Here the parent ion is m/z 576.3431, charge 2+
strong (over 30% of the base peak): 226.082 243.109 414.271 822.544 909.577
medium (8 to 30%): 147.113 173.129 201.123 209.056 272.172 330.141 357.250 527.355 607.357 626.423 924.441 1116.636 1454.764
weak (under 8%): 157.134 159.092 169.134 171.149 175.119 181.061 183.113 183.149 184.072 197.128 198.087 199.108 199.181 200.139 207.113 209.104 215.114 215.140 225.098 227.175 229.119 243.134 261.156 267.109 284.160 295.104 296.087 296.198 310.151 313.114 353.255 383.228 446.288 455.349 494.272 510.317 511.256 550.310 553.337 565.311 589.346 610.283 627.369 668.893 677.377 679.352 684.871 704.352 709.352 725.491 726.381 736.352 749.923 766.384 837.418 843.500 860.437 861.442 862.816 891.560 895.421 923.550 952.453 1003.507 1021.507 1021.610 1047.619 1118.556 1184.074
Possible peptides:
1) NQSPVVLGPIK (confidence 0.99)
Modified residues: none
Molecular formula: C52H90N14O15
Precursor error: +0.6 ppm
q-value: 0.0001
Protein: Microtubule-associated protein 6 (Map6, Q7TSJ2)
Location: 830-840
Organism: Mus musculus
Precursor neutral mass: 1150.672 Da
Peaks accounted for: y1 147.113, internal PV-28 169.134, internal PV 197.128, a2 215.114, b2-18 225.098, b2-17 226.082, b2 243.109, internal SPV 284.160, internal PVV 296.198, b3-17 313.114, b3 330.141, y3 357.250, internal SPVV 383.228, y4 414.271, y9-18(2+) 446.288, y10-18(2+) 510.317, y5 527.355, y6 626.423, y7 725.491, y8 822.544, y9-18 891.560, y9 909.577

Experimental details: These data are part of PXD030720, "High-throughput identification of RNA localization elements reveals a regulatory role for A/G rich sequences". Sample: Mus musculus. Experimental condition: material: RNA pull-down eluate from differentiated neuronal cell lysate; extract: desthiobiotinylated RNA affinity purification. Digestion enzyme: trypsin. These spectra were measured on Q Exactive HF. The software merged each recognised isotope cluster into one peak at charge 1.